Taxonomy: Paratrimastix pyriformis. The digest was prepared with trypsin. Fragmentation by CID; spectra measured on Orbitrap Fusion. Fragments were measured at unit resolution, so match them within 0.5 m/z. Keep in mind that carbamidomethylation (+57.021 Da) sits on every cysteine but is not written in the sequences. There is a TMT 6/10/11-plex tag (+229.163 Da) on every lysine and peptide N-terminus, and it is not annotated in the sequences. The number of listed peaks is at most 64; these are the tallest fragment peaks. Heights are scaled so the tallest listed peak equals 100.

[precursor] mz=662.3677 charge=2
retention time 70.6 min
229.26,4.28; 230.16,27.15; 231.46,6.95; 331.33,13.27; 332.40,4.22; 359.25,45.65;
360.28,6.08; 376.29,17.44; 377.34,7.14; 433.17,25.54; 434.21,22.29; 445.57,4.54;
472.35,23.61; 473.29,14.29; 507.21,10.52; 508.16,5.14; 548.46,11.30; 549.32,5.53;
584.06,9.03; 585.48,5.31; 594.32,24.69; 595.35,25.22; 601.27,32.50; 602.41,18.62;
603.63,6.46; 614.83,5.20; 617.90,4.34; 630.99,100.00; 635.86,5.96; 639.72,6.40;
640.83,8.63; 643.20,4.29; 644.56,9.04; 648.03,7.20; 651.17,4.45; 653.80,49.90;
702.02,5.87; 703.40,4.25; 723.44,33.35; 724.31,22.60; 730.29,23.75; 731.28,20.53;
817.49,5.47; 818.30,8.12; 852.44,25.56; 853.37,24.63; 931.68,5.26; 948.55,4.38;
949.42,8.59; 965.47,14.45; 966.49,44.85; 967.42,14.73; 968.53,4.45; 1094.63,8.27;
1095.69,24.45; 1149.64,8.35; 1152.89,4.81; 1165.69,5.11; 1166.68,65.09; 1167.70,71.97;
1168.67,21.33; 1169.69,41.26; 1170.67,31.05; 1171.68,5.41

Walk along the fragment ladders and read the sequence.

In neutral form, the 2+ precursor at m/z 662.3677 has a mass of 1322.721 Da.

The y-ion series, read from the C-terminus, with a start of 19.018 (water plus a proton):
y1 376.29: +357.27 = K(+229.16)
y2 507.21: +130.92 = M
y3 594.32: +87.11 = S
y4 723.44: +129.12 = E
y5 852.44: +129.00 = E
y6 965.47: +113.03 = L/I
Step from the final y ion to the whole peptide (MH+): 358.26 = E with the terminal +229.16

b series, read from the N-terminus, beginning at a proton (1.007):
b1 359.25: +358.24 = E with the terminal +229.16
b2 472.35: +113.10 = L/I
b3 601.27: +128.92 = E
b4 730.29: +129.02 = E
b5 817.49: +87.20 = S
From the final b ion to the full peptide (MH+, water subtracted): 488.23 = perhaps K(+229.16) + M (order unknown)

The assignment is ELEESMK, and calculation gives its mass as 1322.716 Da. The ladders do not distinguish L from I.

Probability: 0.99
Fragment annotation:
prec-H2O++ 653.80
b1 359.25
y4 723.44
b3 601.27
y5 852.44
y3 594.32
b4 730.29
b2 472.35
y1 376.29
y6 965.47
a1 331.33
y2 507.21
b1 isotope 360.28
b5 817.49